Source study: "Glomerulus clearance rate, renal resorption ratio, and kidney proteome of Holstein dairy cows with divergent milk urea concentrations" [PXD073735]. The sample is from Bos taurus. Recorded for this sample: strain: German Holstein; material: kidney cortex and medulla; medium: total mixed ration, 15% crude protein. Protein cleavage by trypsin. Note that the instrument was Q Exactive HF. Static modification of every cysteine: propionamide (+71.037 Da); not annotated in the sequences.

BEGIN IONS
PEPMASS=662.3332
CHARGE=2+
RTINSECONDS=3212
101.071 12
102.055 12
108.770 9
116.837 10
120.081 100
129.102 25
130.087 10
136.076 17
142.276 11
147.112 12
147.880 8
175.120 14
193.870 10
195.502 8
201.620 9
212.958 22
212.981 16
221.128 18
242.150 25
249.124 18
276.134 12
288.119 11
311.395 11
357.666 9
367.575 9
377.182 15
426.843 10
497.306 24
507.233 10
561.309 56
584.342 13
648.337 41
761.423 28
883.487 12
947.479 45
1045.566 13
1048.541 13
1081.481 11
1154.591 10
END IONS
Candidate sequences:
* GAFTGEISPGM(+15.99)IK: 0.50
* GAFTGEISP(+15.99)GMIK: 0.45
The site of the modification is ambiguous.
Source protein: Triosephosphate isomerase (TPI1, Q5E956); Taxon: Bos taurus
Peak identities (first sequence):
  120.08 imm F
  561.31 y5
  947.48 y9
  648.34 y6
  761.42 y7
  129.10 y1-H2O
  497.31 y5-CH4SO
  221.13 FT-CO internal
  249.12 FT internal
  377.18 b4
  1048.54 y10
  584.34 y6-CH4SO
  883.49 y9-CH4SO
  276.13 b3
  147.11 y1
  102.06 imm E
  101.07 a2
  288.12 TGE internal
  130.09 y1-NH3